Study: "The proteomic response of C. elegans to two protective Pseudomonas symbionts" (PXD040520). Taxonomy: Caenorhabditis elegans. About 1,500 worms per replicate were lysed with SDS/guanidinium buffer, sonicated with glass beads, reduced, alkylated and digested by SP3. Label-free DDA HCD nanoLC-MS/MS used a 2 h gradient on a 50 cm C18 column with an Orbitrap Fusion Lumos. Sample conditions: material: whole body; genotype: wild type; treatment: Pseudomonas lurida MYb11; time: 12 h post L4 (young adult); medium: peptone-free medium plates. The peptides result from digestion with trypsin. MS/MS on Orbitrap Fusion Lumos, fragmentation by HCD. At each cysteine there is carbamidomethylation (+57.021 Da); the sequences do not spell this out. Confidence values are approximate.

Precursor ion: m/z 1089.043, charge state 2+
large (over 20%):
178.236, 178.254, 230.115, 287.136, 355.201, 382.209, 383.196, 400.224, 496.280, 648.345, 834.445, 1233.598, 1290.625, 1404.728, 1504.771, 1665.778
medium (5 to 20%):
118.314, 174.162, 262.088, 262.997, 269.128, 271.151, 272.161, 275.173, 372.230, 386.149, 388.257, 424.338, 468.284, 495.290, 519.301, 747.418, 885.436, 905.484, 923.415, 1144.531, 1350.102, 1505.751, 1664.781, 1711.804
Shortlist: {"QTGIICTIGPACASVEMLQK": 0.99}
Calculated monoisotopic mass: 2176.0690 Da
Backbone bonds with an ion: 14 of 19
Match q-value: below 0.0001
Protein match: Pyruvate kinase (pyk-1, B7WNA0)
Location: 430-449
Precursor neutral mass: 2176.071 Da
Fragment assignments: 230.115 = b2; 262.088 = int CT; 269.128 = b3-H2O; 272.161 = int TGI; 275.173 = y2; 287.136 = b3; 372.230 = a4; 382.209 = b4-H2O; 383.196 = b4-NH3; 386.149 = int GPAC; 388.257 = y3; 400.224 = b4; 495.290 = b5-H2O; 496.280 = b5-NH3; 519.301 = y4; 648.345 = y5; 747.418 = y6; 834.445 = y7; 905.484 = y8; 1233.598 = y11; 1290.625 = y12; 1504.771 = y14; 1664.781 = y15; 1665.778 = y15 13C